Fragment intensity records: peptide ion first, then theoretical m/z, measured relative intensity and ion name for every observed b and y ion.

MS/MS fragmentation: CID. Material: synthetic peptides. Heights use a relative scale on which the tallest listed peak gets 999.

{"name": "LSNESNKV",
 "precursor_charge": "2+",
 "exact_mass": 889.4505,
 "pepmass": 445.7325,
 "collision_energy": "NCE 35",
 "peak_mz": [201.123,246.181,315.166,345.674,360.224,387.193,389.190,531.241,576.299,645.284,690.342,773.379,777.374],
 "RelativeIntensity": [410,102,115,256,166,461,64,77,166,115,999,307,333],
 "annotation": ["b2","y2","b3","y6++","y3","b7++","y7++","b5","y5","b6","y6","b7","y7"]}

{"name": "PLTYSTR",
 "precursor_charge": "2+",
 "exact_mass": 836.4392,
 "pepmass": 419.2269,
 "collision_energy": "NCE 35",
 "peak_mz": [211.144,312.192,363.199,475.255,526.262,627.310,740.394],
 "RelativeIntensity": [220,90,60,10,170,999,90],
 "annotation": ["b2","b3","y3","b4","y4","y5","y6"]}

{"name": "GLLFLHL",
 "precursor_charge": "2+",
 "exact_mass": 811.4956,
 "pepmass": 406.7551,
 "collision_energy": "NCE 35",
 "peak_mz": [132.102,171.113,269.161,284.197,321.702,341.208,378.244,382.245,431.265,529.313,544.349,642.397,681.408],
 "RelativeIntensity": [20,320,50,300,220,40,20,180,130,559,40,999,50],
 "annotation": ["y1","b2","y2","b3","y5++","b6++","y6++","y3","b4","y4","b5","y5","b6"]}

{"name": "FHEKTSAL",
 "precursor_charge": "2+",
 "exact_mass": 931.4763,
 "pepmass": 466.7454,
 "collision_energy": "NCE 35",
 "peak_mz": [203.139,285.135,365.680,391.219,393.211,401.198,414.177,519.314,542.272,643.320,648.356,730.352,785.415,801.389],
 "RelativeIntensity": [40,819,20,20,959,250,130,130,30,40,999,30,30,100],
 "annotation": ["y2","b2","b6++","y4","y7++","b7++","b3","y5","b4","b5","y6","b6","y7","b7"]}

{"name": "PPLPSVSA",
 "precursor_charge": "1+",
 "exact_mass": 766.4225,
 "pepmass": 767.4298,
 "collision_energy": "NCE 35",
 "peak_mz": [276.155,308.197,405.250,460.240,492.282,573.324,591.350,670.377,678.382],
 "RelativeIntensity": [60,320,20,999,90,430,509,210,460],
 "annotation": ["y3","b3","b4","y5","b5","y6","b6","y7","b7"]}

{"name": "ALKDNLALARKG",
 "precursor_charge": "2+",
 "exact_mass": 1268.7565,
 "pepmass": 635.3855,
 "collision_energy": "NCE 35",
 "peak_mz": [185.128,204.134,313.223,328.192,360.235,363.711,364.742,421.764,428.250,431.272,455.771,479.277,533.822,542.293,543.325,544.357,597.870,599.867,615.394,655.377,726.414,728.478,839.499,842.521,910.536,957.548,1066.637,1085.643],
 "RelativeIntensity": [130,43,43,43,152,65,22,43,261,282,22,87,195,174,956,391,999,261,760,239,130,217,130,521,87,608,152,109],
 "annotation": ["b2","y2","b3","b6++","y3","b7++","y7++","y8++","b4","y4","b9++","y9++","b10++","b5","y10++","y5","b11++","y11++","y6","b6","b7","y7","b8","y8","b9","y9","b10","y10"]}

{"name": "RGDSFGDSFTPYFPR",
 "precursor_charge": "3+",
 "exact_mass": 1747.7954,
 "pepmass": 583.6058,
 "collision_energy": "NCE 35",
 "peak_mz": [272.172,329.157,340.182,368.156,390.706,411.672,419.240,464.240,485.207,507.756,535.731,563.257,565.269,582.303,593.780,620.279,665.789,667.314,679.356,735.306,739.323,768.344,780.404,787.849,822.338,927.472,969.406,1070.454],
 "RelativeIntensity": [60,10,440,10,260,50,80,30,100,20,999,60,180,20,10,10,30,10,679,90,100,20,200,20,80,20,150,130],
 "annotation": ["y2","b3","y5++","b7++","y6++","b8++","y3","y7++","b9++","y8++","b10++","b5","y9++","y4","y10++","b6","b12++","y11++","y5","b7","b13++","y13++","y6","b14++","b8","y7","b9","b10"]}

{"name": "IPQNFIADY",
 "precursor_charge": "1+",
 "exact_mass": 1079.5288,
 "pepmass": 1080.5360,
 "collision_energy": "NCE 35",
 "peak_mz": [453.246,600.314,628.298,713.398,784.435,870.399,899.462,967.452],
 "RelativeIntensity": [40,460,50,430,160,110,999,280],
 "annotation": ["b4","b5","y5","b6","b7","y7","b8","y8"]}

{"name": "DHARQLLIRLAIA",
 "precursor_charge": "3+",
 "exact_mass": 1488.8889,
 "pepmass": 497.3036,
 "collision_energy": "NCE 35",
 "peak_mz": [203.139,240.619,253.093,304.649,324.130,361.191,417.733,474.275,480.231,543.361,552.325,583.890,608.290,619.409,644.386,656.445,687.938,700.928,721.374,769.529,834.458],
 "RelativeIntensity": [40,10,100,50,10,160,170,70,70,50,40,60,60,290,999,150,60,470,20,80,10],
 "annotation": ["y2","b4++","b2","b5++","b3","b6++","b7++","b8++","b4","y5","b9++","y10++","b5","y11++","b11++","y6","y12++","b12++","b6","y7","b7"]}

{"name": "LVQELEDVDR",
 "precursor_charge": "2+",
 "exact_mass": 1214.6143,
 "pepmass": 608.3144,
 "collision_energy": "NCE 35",
 "peak_mz": [175.119,213.160,290.146,341.218,373.688,389.214,470.261,502.238,504.241,551.772,583.345,633.284,712.388,746.368,827.415,875.411,926.483,1003.469,1041.510,1102.537],
 "RelativeIntensity": [20,100,150,130,30,100,150,999,360,70,260,579,140,320,60,450,90,509,40,10],
 "annotation": ["y1","b2","y2","b3","y6++","y3","b4","y8++","y4","y9++","b5","y5","b6","y6","b7","y7","b8","y8","b9","y9"]}

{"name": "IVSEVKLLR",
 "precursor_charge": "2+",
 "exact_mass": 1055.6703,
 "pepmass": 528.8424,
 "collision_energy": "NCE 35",
 "peak_mz": [175.119,213.160,288.203,300.192,314.729,328.703,379.250,385.245,401.287,422.766,429.234,472.300,628.450,656.398,757.493,769.482,844.525,882.566,943.594],
 "RelativeIntensity": [303,146,112,45,79,11,67,79,370,999,101,382,270,67,90,79,797,79,34],
 "annotation": ["y1","b2","y2","b3","y5++","b6++","y6++","b7++","y3","y7++","b4","y8++","y5","b6","y6","b7","y7","b8","y8"]}

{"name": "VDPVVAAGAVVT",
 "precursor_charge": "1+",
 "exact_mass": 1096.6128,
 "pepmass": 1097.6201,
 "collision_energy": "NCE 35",
 "peak_mz": [517.298,581.329,588.335,652.366,709.388,780.425,879.493,883.525,978.562],
 "RelativeIntensity": [20,20,20,80,50,559,999,30,899],
 "annotation": ["y6","b6","y7","b7","b8","b9","b10","y10","b11"]}